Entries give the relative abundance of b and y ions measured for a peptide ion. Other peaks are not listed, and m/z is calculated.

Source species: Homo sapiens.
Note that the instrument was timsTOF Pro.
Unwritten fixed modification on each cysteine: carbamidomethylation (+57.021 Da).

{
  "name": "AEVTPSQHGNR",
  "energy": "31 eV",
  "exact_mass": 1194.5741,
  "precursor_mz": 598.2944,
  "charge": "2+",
  "mz_values": [300.1554,401.2031,483.2422,498.2558,611.3008,795.3856,896.4333,995.5017],
  "intensity_values": [35,54,31,29,32,100,12,24],
  "label": ["b(3)","b(4)","y(4)","b(5)","y(5)","y(7)","y(8)","y(9)"]
}

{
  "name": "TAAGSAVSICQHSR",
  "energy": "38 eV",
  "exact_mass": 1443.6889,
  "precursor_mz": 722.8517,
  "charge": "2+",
  "mz_values": [388.1827,399.2099,459.2198,527.2685,558.2882,645.3203,687.2991,800.3832,887.4152,986.4836,1057.5208,1144.5527,1201.5742,1272.6113],
  "intensity_values": [77,50,48,35,100,59,88,93,51,47,45,60,71,57],
  "label": ["b(5)","y(3)","b(6)","y(4)","b(7)","b(8)","y(5)","y(6)","y(7)","y(8)","y(9)","y(10)","y(11)","y(12)"]
}

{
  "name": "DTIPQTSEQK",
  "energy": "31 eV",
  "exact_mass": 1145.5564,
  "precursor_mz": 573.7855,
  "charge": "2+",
  "mz_values": [491.2460,592.2937,720.3522,817.4050,930.4891],
  "intensity_values": [29,93,42,100,35],
  "label": ["y(4)","y(5)","y(6)","y(7)","y(8)"]
}

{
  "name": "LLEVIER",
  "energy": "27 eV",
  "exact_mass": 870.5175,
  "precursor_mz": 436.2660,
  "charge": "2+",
  "mz_values": [227.1754,356.2180,455.2864,516.3140,645.3566,758.4407],
  "intensity_values": [28,10,28,52,100,18],
  "label": ["b(2)","b(3)","b(4)","y(4)","y(5)","y(6)"]
}

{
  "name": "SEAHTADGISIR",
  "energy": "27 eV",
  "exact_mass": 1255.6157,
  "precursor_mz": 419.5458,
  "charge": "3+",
  "mz_values": [375.2350,385.1592,425.1779,488.3191,526.2256,545.3406,597.2627,660.3675,712.2897,731.4046,769.3111,832.4523],
  "intensity_values": [100,51,25,59,69,46,41,86,38,14,27,44],
  "label": ["y(3)","b(8)^2+","b(4)","y(4)","b(5)","y(5)","b(6)","y(6)","b(7)","y(7)","b(8)","y(8)"]
}

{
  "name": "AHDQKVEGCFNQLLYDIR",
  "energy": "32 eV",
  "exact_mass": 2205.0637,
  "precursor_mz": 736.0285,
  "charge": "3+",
  "mz_values": [288.2030,403.2299,566.2933,580.2838,679.3774,707.8121,764.3541,764.3666,792.4614,808.3948,820.8961,902.4278,920.5200,959.9412,1034.5629,1172.5154],
  "intensity_values": [27,49,28,44,100,42,40,22,44,8,45,44,24,50,30,18],
  "label": ["y(2)","y(3)","y(4)","b(5)","y(5)","b(12)^2+","b(13)^2+","y(12)^2+","y(6)","b(7)","b(14)^2+","b(15)^2+","y(7)","b(16)^2+","y(8)","b(10)"]
}

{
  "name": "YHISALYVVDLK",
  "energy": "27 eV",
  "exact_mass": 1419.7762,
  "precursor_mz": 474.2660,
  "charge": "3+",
  "mz_values": [301.1295,375.2238,414.2136,474.2922,572.2827,573.3607,685.3668,736.4240],
  "intensity_values": [68,100,54,60,59,50,43,76],
  "label": ["b(2)","y(3)","b(3)","y(4)","b(5)","y(5)","b(6)","y(6)"]
}